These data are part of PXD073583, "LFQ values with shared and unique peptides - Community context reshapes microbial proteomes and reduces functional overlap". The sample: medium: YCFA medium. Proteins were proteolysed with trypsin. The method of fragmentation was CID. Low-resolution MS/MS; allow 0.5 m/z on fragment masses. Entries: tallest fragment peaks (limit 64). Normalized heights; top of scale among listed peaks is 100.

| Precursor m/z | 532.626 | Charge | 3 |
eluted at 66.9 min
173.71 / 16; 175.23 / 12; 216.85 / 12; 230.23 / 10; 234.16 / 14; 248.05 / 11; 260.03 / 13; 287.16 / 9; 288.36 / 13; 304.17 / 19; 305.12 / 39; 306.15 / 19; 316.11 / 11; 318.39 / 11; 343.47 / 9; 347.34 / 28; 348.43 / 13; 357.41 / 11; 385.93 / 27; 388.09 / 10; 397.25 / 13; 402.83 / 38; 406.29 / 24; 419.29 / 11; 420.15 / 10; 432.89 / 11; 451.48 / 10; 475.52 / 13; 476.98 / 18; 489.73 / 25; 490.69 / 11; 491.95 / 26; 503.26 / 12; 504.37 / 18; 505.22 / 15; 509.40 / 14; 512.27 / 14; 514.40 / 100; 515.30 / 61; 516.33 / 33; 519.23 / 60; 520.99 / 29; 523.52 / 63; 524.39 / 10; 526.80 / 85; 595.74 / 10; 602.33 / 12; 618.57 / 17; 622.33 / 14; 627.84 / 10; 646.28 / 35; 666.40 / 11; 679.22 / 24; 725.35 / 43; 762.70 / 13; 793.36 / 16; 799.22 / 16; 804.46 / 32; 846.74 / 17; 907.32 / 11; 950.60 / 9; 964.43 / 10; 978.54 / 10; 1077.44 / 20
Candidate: HLLEEGIDAVITGTK - 99%
Elemental formula: C70H118N18O24
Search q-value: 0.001
Protein match: Ig-like domain (Group 3) (SAMN02745229_03264, A0A1M6C3D4)
Taxon: Butyrivibrio fibrisolvens
Measured neutral mass: 1594.856 Da
Order not shown by the fragments: H1-E5
Fragment ions: 248.05 y2 | 305.12 y3 | 406.29 y4 | 519.23 y5 | 804.46 y8 | 402.83 y8 2+ | 622.33 b5 | 679.22 b6 | 907.32 b8 | 978.54 b9 | 489.73 b9 2+ | 1077.44 b10 | 595.74 b11 2+ | 646.28 b12 2+ | 725.35 b14 2+ | 287.16 y3-H2O | 526.80 p-H2O 3+